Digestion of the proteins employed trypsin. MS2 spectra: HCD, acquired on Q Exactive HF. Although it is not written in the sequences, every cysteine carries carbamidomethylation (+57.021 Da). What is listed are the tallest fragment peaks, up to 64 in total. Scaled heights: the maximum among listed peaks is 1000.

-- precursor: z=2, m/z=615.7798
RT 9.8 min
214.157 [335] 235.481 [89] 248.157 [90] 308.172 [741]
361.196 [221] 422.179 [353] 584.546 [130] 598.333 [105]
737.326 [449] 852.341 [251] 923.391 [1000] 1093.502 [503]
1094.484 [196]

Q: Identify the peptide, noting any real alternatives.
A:
* HK(+42.01)ADSLDCSR	99%

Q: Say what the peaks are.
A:
923.391,y8
308.172,b2
1093.502,y9
737.326,y6
422.179,y3
852.341,y7
361.196,b3-H2O

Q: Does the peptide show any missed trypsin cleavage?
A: There are none.

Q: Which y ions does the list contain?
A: y3, y6, y7, y8 and y9.

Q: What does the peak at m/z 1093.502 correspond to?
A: For m/z 1093.502, the assignment is y9: the last 9 residues (KADSLDCSR), charge 1+.

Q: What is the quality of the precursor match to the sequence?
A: Error -0.7 ppm vs. calculated m/z 615.7802.